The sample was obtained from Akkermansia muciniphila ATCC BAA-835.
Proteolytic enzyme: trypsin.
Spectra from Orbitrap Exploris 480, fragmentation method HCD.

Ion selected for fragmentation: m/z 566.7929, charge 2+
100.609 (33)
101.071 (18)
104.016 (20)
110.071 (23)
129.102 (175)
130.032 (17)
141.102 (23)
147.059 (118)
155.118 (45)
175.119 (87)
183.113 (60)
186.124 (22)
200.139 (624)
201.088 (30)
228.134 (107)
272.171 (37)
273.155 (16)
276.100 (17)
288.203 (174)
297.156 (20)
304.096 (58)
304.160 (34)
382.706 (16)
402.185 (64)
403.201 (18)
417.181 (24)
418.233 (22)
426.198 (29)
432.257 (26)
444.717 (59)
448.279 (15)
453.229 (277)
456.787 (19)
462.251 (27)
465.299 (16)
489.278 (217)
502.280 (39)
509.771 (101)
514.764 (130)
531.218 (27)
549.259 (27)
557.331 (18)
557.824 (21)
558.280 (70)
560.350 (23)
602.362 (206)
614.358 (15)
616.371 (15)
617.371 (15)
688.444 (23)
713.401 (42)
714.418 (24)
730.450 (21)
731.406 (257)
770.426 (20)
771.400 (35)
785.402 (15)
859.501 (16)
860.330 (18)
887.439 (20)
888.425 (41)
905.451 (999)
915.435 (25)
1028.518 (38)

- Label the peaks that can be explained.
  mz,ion
175.119,y1
186.124,int(GK)
200.139,a2
228.134,b2
276.100,int(C[Propionamide]E-CO)
304.096,int(C[Propionamide]E)
304.160,y2
402.185,b3
417.181,int(IC[Propionamide]E)
432.257,y3
444.717,y7-NH3 2+
453.229,y7 2+
489.278,y4
509.771,y8 2+
531.218,b4
558.280,p-NH3 2+
602.362,y5
713.401,y6-H2O
731.406,y6
887.439,y7-H2O
888.425,y7-NH3
905.451,y7

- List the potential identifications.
  NIC[Propionamide]EIGKER
ID confidence: 90%

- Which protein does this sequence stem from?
  site-specific DNA-methyltransferase (adenine-specific) (Amuc_1521, B2ULF5), residues 470 to 478.

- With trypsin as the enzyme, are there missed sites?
  1 found, after K7.

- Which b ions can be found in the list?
  b2, b3 and b4.

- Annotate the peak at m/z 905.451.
  What appears at m/z 905.451 is y7, namely the last 7 residues (CEIGKER), charge 1+.